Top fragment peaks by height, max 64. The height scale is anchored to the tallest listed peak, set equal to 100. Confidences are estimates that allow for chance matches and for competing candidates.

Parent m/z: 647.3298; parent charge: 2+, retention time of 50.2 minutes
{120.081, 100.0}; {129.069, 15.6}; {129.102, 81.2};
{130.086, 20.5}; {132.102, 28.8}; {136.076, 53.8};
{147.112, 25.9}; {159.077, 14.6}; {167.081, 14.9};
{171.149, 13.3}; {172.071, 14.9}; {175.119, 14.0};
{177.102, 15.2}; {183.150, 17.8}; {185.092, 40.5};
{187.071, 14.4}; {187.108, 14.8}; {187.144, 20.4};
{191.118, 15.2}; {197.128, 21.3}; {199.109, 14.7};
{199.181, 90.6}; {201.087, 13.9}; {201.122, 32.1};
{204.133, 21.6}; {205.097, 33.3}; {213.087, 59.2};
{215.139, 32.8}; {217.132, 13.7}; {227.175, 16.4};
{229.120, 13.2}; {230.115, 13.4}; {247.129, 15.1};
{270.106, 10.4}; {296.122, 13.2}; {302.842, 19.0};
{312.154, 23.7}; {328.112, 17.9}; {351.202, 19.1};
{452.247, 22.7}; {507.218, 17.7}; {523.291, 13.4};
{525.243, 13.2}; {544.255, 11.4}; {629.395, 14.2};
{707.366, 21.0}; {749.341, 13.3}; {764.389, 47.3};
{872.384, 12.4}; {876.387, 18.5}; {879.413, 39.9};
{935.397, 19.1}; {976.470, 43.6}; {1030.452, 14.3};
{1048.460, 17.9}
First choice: FGIPDGPSATFGK (0.99)
Modifications: none
Molecular formula: C60H88N14O18
Calculated mass: 1292.6401 Da
Cleavages seen: 10 of 12
Neutral mass: 1292.645 Da
Cleavage: one end was not made by the enzyme
Stretches of unproven order: F1-G2, P7-S8
Annotated peaks: immonium F (120.081); y1-H2O (129.102); y1-NH3 (130.086); y1 (147.112); a2 (177.102); y2-NH3 (187.108); y2 (204.133); b2 (205.097); internal PDG (270.106); y3 (351.202); y4 (452.247); y5 (523.291); y7 (707.366); y8 (764.389); y9 (879.413); y10 (976.470)

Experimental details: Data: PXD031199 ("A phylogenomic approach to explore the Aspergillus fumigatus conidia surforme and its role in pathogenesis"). Experimental condition: material: conidial surface peptides (trypsin shaving); medium: potato dextrose agar. Digestion: trypsin. The experiment used Q Exactive HF as its mass spectrometer.